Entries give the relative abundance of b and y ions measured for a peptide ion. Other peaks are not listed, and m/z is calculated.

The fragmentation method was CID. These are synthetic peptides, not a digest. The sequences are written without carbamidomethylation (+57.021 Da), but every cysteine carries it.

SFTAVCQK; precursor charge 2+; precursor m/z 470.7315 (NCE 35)
147.113 1 y1
235.108 34 b2
267.639 1 y4^2
275.171 1 y2
303.157 1 y5^2
336.155 16 b3
353.681 15 y6^2
407.193 8 b4
435.202 25 y3
506.261 11 b5
534.270 25 y4
605.308 25 y5
666.292 2 b6
706.355 100 y6
794.350 3 b7
853.424 1 y7

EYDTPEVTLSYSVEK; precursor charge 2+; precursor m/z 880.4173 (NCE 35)
276.155 1 y2
293.113 1 b2
375.224 2 y3
408.140 1 b3
413.221 1 y7^2
462.256 15 y4
509.188 12 b4
577.801 1 y10^2
606.241 1 b5
625.319 15 y5
626.327 24 y11^2
676.851 8 y12^2
712.351 20 y6
734.364 2 y13^2
735.283 2 b6
825.435 16 y7
834.352 11 b7
926.483 54 y8
935.399 4 b8
1025.551 12 y9
1048.483 7 b9
1135.515 5 b10
1154.594 6 y10
1251.647 100 y11
1298.579 11 b11
1352.694 9 y12
1385.611 2 b12
1467.721 9 y13
1484.679 2 b13
1613.722 3 b14
1630.785 1 y14

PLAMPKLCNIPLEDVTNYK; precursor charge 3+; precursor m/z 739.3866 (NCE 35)
211.144 3 b2
212.613 1 y3^2
263.137 1 y4^2
282.181 11 b3
310.176 1 y2
319.688 1 b6^2
370.185 1 y6^2
376.230 1 b7^2
413.222 17 b4
424.219 2 y3
456.246 3 b8^2
491.248 1 y8^2
510.274 4 b5
513.267 9 b9^2
525.267 6 y4
539.774 52 y9^2
569.809 31 b10^2
596.316 6 y10^2
618.336 7 b11^2
624.335 6 y5
638.369 3 b6
653.338 3 y11^2
674.878 10 b12^2
733.353 4 y12^2
751.453 3 b7
789.895 1 y13^2
796.912 5 b14^2
846.447 4 b15^2
868.405 13 y7
896.970 6 b16^2
902.469 30 y15^2
911.484 6 b8
953.992 1 b17^2
967.989 10 y16^2
981.489 6 y8
1003.508 73 y17^2
1025.527 7 b9
1035.524 3 b18^2
1060.050 7 y18^2
1078.542 100 y9
1138.611 24 b10
1191.626 1 y10
1235.664 1 b11
1305.668 1 y11
1465.699 1 y12
1477.791 1 b13
1578.783 1 y13

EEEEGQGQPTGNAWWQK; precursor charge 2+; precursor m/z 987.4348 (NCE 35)
275.171 1 y2
388.135 1 b3
461.251 8 y3
517.178 1 b4
544.270 1 y9^2
574.199 1 b5
608.299 1 y10^2
636.810 1 y11^2
647.330 10 y4
700.839 1 y12^2
702.258 5 b6
718.367 7 y5
729.350 4 y13^2
759.279 2 b7
793.871 3 y14^2
832.410 3 y6
858.392 6 y15^2
887.338 25 b8
889.432 12 y7
922.914 1 y16^2
990.479 1 y8
1085.438 3 b10
1087.532 100 y9
1142.460 1 b11
1215.591 3 y10
1256.503 3 b12
1272.612 20 y11
1327.540 4 b13
1400.671 1 y12
1457.692 6 y13
1513.619 6 b14
1586.735 1 y14
1699.698 3 b15
1715.777 1 y15
1827.757 2 b16
1844.820 1 y16

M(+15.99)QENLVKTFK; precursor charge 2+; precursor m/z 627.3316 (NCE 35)
276.101 45 b2
294.181 31 y2
368.242 3 y6^2
395.229 72 y3
405.144 28 b3
425.263 4 y7^2
430.221 4 b7^2
480.745 7 b8^2
519.187 28 b4
523.324 100 y4
553.814 22 y9^2
554.279 27 b9^2
622.392 16 y5
632.271 19 b5
731.339 53 b6
735.476 25 y6
849.519 62 y7
859.434 11 b7
960.482 35 b8
978.562 83 y8
1106.620 15 y9
1107.550 52 b9

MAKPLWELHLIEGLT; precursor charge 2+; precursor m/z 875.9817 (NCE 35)
290.171 1 y3
331.180 1 b3
419.214 2 y4
428.233 1 b4
448.266 1 y8^2
485.265 1 b8^2
532.298 2 y5
541.317 3 b5
553.794 2 b9^2
610.336 6 b10^2
645.382 3 y6
662.369 1 y11^2
666.878 12 b11^2
710.895 5 y12^2
727.396 8 b6
731.400 24 b12^2
759.911 51 b13^2
774.943 9 y13^2
782.441 9 y7
810.461 5 y14^2
816.453 100 b14^2
856.439 6 b7
895.525 2 y8
969.523 5 b8
1024.567 4 y9
1106.582 6 b9
1210.647 3 y10
1219.666 6 b10
1323.731 1 y11
1332.750 14 b11
1420.783 16 y12
1461.792 2 b12
1518.814 1 b13

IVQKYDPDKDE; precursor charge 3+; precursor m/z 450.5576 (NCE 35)
148.060 1 y1
196.095 1 y3^2
213.160 12 b2
235.160 1 b4^2
263.087 1 y2
302.135 11 y5^2
316.692 1 b5^2
341.218 1 b3
359.648 1 y6^2
374.205 12 b6^2
391.182 1 y3
422.732 1 b7^2
441.180 1 y7^2
469.313 1 b4
480.245 1 b8^2
505.227 3 y8^2
506.209 2 y4
544.293 1 b9^2
569.257 100 y9^2
601.806 2 b10^2
603.262 13 y5
618.791 14 y10^2
632.377 1 b5
718.289 1 y6
747.404 3 b6
844.456 1 b7
881.352 1 y7
959.483 1 b8
1009.447 1 y8

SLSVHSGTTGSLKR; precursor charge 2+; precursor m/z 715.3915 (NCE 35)
288.155 4 b3
303.214 7 y2
334.672 1 b7^2
385.196 1 b8^2
387.224 4 b4
416.298 9 y3
435.719 1 b9^2
464.230 1 b10^2
503.330 2 y4
522.283 45 y10^2
524.283 27 b5
560.352 12 y5
564.288 4 b12^2
571.817 6 y11^2
611.315 18 b6
615.333 60 y12^2
628.336 3 b13^2
661.399 31 y6
668.336 17 b7
671.875 14 y13^2
762.447 16 y7
769.384 3 b8
819.468 50 y8
870.432 5 b9
906.500 100 y9
927.453 7 b10
1014.485 4 b11
1043.559 59 y10
1127.569 8 b12
1142.628 5 y11
1229.660 6 y12
1255.664 15 b13

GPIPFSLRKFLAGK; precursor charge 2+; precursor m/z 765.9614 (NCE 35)
268.166 1 b3
275.171 4 y3
365.218 2 b4
388.255 3 y4
410.264 1 y7^2
498.803 2 b9^2
510.322 2 y9^2
512.287 1 b5
535.324 6 y5
572.337 2 b10^2
583.856 4 y10^2
599.319 4 b6
628.879 4 b11^2
632.382 100 y11^2
663.419 6 y6
664.398 6 b12^2
688.924 6 y12^2
692.909 12 b13^2
712.403 21 b7
737.451 54 y13^2
819.520 4 y7
868.504 5 b8
932.604 5 y8
996.599 7 b9
1019.636 6 y9
1143.667 5 b10
1166.704 3 y10
1256.751 7 b11
1263.757 25 y11
1327.788 5 b12
1376.841 1 y12
1384.810 3 b13